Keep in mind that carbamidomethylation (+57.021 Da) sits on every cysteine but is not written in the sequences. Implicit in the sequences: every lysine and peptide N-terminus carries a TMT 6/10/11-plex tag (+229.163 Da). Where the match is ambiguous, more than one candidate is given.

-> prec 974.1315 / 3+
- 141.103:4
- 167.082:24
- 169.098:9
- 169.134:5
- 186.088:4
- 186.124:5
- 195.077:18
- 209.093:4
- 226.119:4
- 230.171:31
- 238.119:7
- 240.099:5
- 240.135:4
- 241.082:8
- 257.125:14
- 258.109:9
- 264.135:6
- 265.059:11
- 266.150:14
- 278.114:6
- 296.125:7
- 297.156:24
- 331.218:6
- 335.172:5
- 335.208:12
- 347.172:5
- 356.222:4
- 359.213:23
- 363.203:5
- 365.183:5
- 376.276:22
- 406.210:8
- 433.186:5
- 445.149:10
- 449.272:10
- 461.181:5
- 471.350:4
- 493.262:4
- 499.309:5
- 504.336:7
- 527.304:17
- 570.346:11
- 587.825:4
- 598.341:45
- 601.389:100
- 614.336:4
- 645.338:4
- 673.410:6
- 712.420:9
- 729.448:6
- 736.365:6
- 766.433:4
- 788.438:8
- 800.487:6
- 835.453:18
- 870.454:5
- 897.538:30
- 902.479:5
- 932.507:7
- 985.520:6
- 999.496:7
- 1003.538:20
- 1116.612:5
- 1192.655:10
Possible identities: {"EPAAPAS[Phospho]PAPS[Phospho]PVPS[Phospho]PTPAQPQK": "55%", "EPAAPAS[Phospho]PAPS[Phospho]PVPSPT[Phospho]PAQPQK": "20%", "EPAAPAS[Phospho]PAPSPVPS[Phospho]PT[Phospho]PAQPQK": "20%"}
Positional isomers that this scan does not fully resolve.
From protein: MAP7 domain-containing protein 1 (Map7d1, A2AJI0) | Protein's organism: Mus musculus
Peak assignments for the first candidate:
| m/z | ion |
|---|---|
| 141.103 | PA-CO internal |
| 169.098 | PA internal |
| 226.119 | QP internal |
| 230.171 | whole tag |
| 240.135 | PAA internal |
| 265.059 | S[Phospho]P internal |
| 266.150 | PAP internal |
| 297.156 | PAQ internal |
| 331.218 | a1 |
| 359.213 | b1 |
| 376.276 | y1 |
| 449.272 | y6^2+ |
| 461.181 | PS[Phospho]PV internal |
| 499.309 | a3 |
| 504.336 | y2 |
| 527.304 | b3 |
| 570.346 | a4 |
| 598.341 | b4 |
| 601.389 | y3 |
| 712.420 | y4-NH3 |
| 729.448 | y4 |
| 766.433 | b6 |
| 800.487 | y5 |
| 835.453 | b7-H3PO4 |
| 897.538 | y6 |
| 932.507 | b8-H3PO4 |
| 1003.538 | b9-H3PO4 |

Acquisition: The sample was sourced from Mus musculus. Sample conditions: strain: C57BL/6J; material: pancreatic islets.